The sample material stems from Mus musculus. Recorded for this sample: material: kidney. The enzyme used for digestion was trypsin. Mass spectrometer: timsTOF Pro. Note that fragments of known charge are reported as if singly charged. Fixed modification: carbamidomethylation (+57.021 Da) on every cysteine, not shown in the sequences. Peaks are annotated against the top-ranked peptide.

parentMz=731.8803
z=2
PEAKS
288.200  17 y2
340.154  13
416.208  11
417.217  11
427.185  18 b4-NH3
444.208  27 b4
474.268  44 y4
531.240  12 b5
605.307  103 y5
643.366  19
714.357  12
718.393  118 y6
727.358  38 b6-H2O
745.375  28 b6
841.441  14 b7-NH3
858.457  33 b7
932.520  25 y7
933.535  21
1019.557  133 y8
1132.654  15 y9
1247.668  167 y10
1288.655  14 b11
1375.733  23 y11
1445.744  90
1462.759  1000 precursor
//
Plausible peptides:
- SQDLSK[hydroxyisobutyryl]IMADIR (fairly confident, 90%)
PTMs: hydroxyisobutyrylation on K6
Monoisotopic mass: 1461.7497 Da
Precursor error: -2.5 ppm
Intensity explained: 91%
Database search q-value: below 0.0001
Neutral mass: 1461.746 Da
Order not shown by the fragments: A9-D10